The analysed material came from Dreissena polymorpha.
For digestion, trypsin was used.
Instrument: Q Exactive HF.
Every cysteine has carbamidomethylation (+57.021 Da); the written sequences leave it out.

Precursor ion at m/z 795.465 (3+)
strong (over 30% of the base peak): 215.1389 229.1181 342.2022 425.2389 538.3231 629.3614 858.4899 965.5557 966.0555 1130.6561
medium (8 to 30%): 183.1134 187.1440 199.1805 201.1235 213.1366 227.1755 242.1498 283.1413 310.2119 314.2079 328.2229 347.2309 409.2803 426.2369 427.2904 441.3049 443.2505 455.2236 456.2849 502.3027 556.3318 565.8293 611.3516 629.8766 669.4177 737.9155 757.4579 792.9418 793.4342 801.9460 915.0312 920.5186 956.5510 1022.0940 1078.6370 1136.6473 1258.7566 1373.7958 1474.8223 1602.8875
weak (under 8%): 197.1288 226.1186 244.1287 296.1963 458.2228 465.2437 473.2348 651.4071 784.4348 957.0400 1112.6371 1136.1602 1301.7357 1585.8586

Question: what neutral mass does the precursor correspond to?
2383.373 Da [(m/z − 1.00728) × 3].

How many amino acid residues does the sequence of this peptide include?
21 amino acid residues.

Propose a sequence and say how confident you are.
IDLITLIQTDKPIYKPGQTVK
Certainty: 0.99

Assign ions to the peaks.
629.3614 y(6)
1130.6561 y(10)
342.2022 b(3)
229.1181 b(2)
966.0555 y(17)++ M+1
965.5557 y(17)++
215.1389 int. IT
538.3231 b(5)-H2O
858.4899 y(15)++
201.1235 a(2)
199.1805 int. LI-CO
310.2119 int. LIT-H2O
1258.7566 y(11)
757.4579 y(7)
328.2229 int. LIT
242.1498 int. IQ
920.5186 y(8)
187.1440 int. IT-CO
793.4342 y(14)-NH3++
1474.8223 y(13)
801.9460 y(14)++
556.3318 b(5)
629.8766 y(11)++
1022.0940 y(18)++
443.2505 int. DLIT
915.0312 y(16)++
227.1755 int. LI
611.3516 y(6)-H2O
737.9155 y(13)++
314.2079 a(3)
1373.7958 y(12)
1602.8875 y(14)
283.1413 int. PGQ
441.3049 int. LITL
956.5510 y(17)-H2O++
347.2309 y(3)
456.2849 int. TLIQ
792.9418 y(14)-H2O++
565.8293 y(10)++
1078.6370 y(19)++
669.4177 b(6)
502.3027 int. KPIY
458.2228 int. IQTD
957.0400 y(17)-NH3++
197.1288 int. IT-H2O
1136.1602 y(20)++
1112.6371 y(10)-H2O
1585.8586 y(14)-NH3
651.4071 b(6)-H2O
473.2348 int. QTDK
244.1287 int. DK

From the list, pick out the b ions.
b2, b3, b5 and b6.